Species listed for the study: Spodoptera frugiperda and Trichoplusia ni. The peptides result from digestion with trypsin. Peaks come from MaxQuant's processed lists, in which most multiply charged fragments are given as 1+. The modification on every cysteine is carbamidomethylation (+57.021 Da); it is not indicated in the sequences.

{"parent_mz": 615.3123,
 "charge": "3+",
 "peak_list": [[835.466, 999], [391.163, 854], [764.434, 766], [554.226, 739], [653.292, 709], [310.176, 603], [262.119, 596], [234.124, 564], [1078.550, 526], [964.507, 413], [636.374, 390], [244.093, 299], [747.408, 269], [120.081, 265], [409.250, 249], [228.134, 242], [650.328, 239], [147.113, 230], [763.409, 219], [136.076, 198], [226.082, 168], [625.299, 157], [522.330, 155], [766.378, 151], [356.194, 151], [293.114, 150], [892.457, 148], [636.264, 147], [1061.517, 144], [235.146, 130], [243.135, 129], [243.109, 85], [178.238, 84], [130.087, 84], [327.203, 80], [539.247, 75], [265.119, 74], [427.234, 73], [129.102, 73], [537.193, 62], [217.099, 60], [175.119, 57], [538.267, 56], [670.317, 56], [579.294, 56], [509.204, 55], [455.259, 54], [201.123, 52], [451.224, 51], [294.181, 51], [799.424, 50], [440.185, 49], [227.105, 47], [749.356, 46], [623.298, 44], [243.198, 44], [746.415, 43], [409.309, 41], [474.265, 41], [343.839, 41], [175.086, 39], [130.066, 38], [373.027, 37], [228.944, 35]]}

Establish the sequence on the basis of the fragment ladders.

Precursor (3+) at m/z 615.3123: neutral mass 1842.915 Da.

Take water plus a proton (19.018) as the start and read the y series from the C-terminus:
y1 147.113: +128.095 = K
y2 310.176: +163.063 = Y
y3 409.250: +99.074 = V
y4 522.330: +113.080 = L/I
y5 636.374: +114.044 = N
y6 764.434: +128.060 = Q
y7 835.466: +71.032 = A
y8 964.507: +129.041 = E
y9 1078.550: +114.043 = N
Last y ion to whole peptide (MH+): 765.37 = an open gap

b ions: N-terminus first, starting mass one proton (1.007):
b2 262.119: +261.112 = a mass that would fit F + N
b3 391.163: +129.044 = E
b4 554.226: +163.063 = Y
b5 653.292: +99.066 = V
b6 766.378: +113.086 = L/I

These steps get as far as <261.112>EYVLNEAQNLVYK, leaving the gaps open. L = Leu or Ile.

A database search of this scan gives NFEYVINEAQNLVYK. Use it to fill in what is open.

NF weighs 261.111, for the gap of 261.112.
Calculated mass 1842.915 Da; observed 1842.915 Da.

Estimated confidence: high, 99%
Interpreted peaks:
m/z 120.08: F immonium
m/z 129.10: y1-H2O+
m/z 130.09: y1-NH3+
m/z 136.08: Y immonium
m/z 147.11: y1+
m/z 226.08: internal-NE-H2O
m/z 228.13: internal-IN
m/z 234.12: a2+
m/z 243.11: internal-QN
m/z 244.09: internal-NE
m/z 262.12: b2+
m/z 265.12: internal-EY-CO
m/z 293.11: internal-EY
m/z 310.18: y2+
m/z 327.20: internal-VIN
m/z 356.19: internal-QNL
m/z 391.16: b3+
m/z 409.25: y3+
m/z 427.23: internal-AQNL
m/z 440.19: internal-FEY
m/z 455.26: internal-QNLV
m/z 522.33: y4+
m/z 537.19: b4-NH3+
m/z 539.25: internal-FEYV
m/z 554.23: b4+
m/z 625.30: a5+
m/z 636.26: b5-NH3+
m/z 636.37: y5+
m/z 653.29: b5+
m/z 747.41: y6-NH3+
m/z 749.36: b6-NH3+
m/z 764.43: y6+
m/z 766.38: b6+
m/z 835.47: y7+
m/z 964.51: y8+
m/z 1061.52: y9-NH3+
m/z 1078.55: y9+